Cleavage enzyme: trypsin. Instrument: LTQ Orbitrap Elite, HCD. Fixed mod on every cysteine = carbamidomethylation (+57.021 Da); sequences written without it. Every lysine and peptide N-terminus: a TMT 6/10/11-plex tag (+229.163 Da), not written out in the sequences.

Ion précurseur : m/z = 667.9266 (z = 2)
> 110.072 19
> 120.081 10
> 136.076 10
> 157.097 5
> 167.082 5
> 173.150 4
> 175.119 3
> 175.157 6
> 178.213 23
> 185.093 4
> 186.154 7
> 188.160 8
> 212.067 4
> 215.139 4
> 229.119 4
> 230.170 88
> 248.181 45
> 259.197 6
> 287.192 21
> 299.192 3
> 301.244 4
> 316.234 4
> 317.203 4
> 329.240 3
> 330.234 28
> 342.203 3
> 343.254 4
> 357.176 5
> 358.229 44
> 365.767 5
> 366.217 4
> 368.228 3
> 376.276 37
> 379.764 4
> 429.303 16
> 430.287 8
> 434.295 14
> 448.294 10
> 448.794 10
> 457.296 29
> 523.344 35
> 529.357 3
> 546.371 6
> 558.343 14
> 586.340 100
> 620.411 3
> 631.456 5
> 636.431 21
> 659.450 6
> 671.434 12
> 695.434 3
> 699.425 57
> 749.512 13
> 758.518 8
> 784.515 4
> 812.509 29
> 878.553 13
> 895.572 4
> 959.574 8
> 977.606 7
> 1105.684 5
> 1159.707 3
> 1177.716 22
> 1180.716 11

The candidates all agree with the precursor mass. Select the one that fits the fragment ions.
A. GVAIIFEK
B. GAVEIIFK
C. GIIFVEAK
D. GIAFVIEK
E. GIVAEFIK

Answer: B, GAVEIIFK.

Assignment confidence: secure, 99%
Peak assignments: 376.276 = y1, 523.344 = y2, 636.431 = y3, 749.512 = y4, 878.553 = y5, 287.192 = b1, 358.229 = b2, 457.296 = b3, 586.340 = b4, 699.425 = b5, 812.509 = b6, 959.574 = b7, 259.197 = a1, 330.234 = a2, 429.303 = a3, 558.343 = a4, 784.515 = a6, 229.119 = internal-VE, 342.203 = internal-VEI, 120.081 = imm(F), 230.170 = cleaved tag